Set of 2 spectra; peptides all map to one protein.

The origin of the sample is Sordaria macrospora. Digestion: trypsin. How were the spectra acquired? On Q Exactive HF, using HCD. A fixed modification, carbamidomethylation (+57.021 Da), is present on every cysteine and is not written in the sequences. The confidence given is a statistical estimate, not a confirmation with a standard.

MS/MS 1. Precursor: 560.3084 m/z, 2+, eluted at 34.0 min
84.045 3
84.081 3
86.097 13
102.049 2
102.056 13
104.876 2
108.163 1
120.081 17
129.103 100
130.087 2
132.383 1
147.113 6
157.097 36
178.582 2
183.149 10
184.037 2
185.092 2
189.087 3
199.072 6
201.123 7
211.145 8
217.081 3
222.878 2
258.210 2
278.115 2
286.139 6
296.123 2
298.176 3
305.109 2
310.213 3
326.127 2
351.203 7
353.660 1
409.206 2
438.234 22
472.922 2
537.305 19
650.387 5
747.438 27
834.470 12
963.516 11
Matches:
1) GVESPIVSGFK - 99%
Fragment ions:
y1	147.113
y3	351.203
y4	438.234
y5	537.305
y6	650.387
y7	747.438
y8	834.470
y9	963.516
b2	157.097
b3	286.139
y1-NH3	130.087
a2	129.103
internal PI-CO	183.149
internal SP	185.092
internal ES-CO	189.087
internal ES-H2O	199.072
internal PI	211.145
internal ES	217.081
internal SPI	298.176
internal PIV	310.213
imm(E-H2O)	84.045
imm(K-NH3)	84.081
imm(L/I)	86.097
imm(E)	102.056
imm(F)	120.081

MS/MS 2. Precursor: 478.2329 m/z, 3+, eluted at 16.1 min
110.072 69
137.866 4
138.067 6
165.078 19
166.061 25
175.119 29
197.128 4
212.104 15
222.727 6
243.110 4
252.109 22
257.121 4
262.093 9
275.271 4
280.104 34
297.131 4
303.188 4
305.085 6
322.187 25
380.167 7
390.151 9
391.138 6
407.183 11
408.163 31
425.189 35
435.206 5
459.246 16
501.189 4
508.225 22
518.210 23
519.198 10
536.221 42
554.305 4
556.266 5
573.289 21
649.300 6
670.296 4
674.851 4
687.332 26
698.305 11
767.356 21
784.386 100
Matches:
1) [Formyl]-HNQQIPNNHFR - 90%
Fragment ions:
y1	175.119
y2	322.187
y3	459.246
y4	573.289
y5	687.332
y6	784.386
b1	166.061
b2	280.104
b3	408.163
b4	536.221
b5	649.300
y6-NH3	767.356
b2-H2O	262.093
b3-H2O	390.151
b3-NH3	391.138
b4-H2O	518.210
b4-NH3	519.198
a1	138.067
a2	252.109
a3	380.167
a4	508.225
internal PN	212.104
internal NQ	243.110
imm(H)	110.072

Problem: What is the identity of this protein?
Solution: 60S ribosomal protein L13 (SMACR_12601, A0A8S8ZXY5).

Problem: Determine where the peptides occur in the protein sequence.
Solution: HNQQIPNNHFR (5-15), GVESPIVSGFK (156-166).

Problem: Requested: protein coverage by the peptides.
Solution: Covered: 22 of 214 residues = 10%.